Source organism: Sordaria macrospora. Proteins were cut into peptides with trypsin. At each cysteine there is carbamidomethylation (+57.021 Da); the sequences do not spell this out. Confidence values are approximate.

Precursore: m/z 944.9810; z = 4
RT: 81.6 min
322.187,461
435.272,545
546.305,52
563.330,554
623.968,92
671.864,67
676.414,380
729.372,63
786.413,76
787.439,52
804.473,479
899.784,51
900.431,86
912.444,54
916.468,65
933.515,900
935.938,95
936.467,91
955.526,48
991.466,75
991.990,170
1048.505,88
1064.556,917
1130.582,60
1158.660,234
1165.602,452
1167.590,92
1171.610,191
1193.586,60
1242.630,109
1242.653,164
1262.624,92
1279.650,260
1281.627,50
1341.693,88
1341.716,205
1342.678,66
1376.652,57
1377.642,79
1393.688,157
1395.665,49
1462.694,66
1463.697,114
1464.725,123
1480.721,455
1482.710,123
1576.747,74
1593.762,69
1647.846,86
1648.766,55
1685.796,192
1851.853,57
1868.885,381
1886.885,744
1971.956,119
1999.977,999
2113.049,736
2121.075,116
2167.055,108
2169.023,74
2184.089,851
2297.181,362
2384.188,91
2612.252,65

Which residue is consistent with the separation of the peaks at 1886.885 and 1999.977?
A difference of 113.092 is observed; it matches leucine or isoleucine (L/I), residue mass 113.084.

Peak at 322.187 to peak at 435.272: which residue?
The difference is 113.085, which corresponds to leucine or isoleucine (L/I), residue mass 113.084.

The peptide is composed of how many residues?
It contains 33 residues.

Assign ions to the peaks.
{"322.187": "y2", "435.272": "y3", "563.330": "y4", "676.414": "y5", "804.473": "y6", "933.515": "y7", "1064.556": "y8", "1165.602": "y9", "1279.650": "y10", "1393.688": "y11", "1480.721": "y12", "1171.610": "b10", "1242.653": "b11", "1341.716": "b12", "900.431": "b16(2+)", "1886.885": "b17", "1999.977": "b18", "2113.049": "b19", "2184.089": "b20", "2297.181": "b21", "546.305": "y4-NH3", "787.439": "y6-NH3", "1262.624": "y10-NH3", "1376.652": "y11-NH3", "1463.697": "y12-NH3", "1868.885": "b17-H2O", "2167.055": "b20-NH3"}

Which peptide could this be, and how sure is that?
KKPNQLM[Oxidation]VTDAVNDDNSIIALSNNTMEQLQLFR
Certainty: near certain
Alternatives: none

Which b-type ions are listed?
b10, b11, b12, b16, b17, b18, b19, b20 and b21.